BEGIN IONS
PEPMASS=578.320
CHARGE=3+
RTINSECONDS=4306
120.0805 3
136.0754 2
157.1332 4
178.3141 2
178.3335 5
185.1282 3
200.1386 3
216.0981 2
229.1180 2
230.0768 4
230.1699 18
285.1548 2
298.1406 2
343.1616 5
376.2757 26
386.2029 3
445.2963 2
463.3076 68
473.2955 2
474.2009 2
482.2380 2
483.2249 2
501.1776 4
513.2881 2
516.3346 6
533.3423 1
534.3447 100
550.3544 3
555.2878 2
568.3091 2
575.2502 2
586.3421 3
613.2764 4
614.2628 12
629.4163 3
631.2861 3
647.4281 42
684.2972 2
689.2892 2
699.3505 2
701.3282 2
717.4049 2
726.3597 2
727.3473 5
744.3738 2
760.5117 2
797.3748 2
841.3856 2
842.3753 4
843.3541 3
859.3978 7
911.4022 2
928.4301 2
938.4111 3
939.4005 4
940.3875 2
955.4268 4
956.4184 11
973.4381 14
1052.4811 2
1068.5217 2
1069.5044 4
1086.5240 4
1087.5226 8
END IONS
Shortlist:
- IGNTGGMLDNILASK(tmt) [99%]
Modifications: a TMT 6/10/11-plex tag on K15; Formula: C71[13C]4H130N19[15N]O24S; Cleavages seen: 10 of 14; Source protein: ATP-citrate synthase (ACLY, P53396); Residues: 636-650; Taxon: Homo sapiens; Neutral mass: 1731.938 Da; Order taken from the database: I1-N3, G5-M7
Ions assigned: 376.2757 = y1 +K(tmt) | 463.3076 = y2 +S | 534.3447 = y3 +A | 647.4281 = y4 +L | 760.5117 = y5 +I | 285.1548 = b3 +IGN | 386.2029 = b4 +T | 631.2861 = b7 +GGM | 744.3738 = b8 +L | 859.3978 = b9 +D | 973.4381 = b10 +N | 1086.5240 = b11 +I | 445.2963 = y2-H2O | 516.3346 = y3-H2O | 629.4163 = y4-H2O | 482.2380 = b6-H2O | 613.2764 = b7-H2O | 614.2628 = b7-NH3 | 726.3597 = b8-H2O | 727.3473 = b8-NH3 | 841.3856 = b9-H2O | 842.3753 = b9-NH3 | 955.4268 = b10-H2O | 956.4184 = b10-NH3 | 1068.5217 = b11-H2O | 1069.5044 = b11-NH3 | 157.1332 = internal LA-CO | 185.1282 = internal LA | 216.0981 = internal NT | 229.1180 = internal LD | 230.0768 = internal DN | 343.1616 = internal LDN | 474.2009 = internal MLDN | 230.1699 = tag ion

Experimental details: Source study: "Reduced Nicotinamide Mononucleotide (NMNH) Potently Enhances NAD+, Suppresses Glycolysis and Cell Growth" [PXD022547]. This one is from Homo sapiens. Sample conditions: material: cultured cells. Digestion was done with trypsin. Measured on Orbitrap Fusion Lumos (HCD).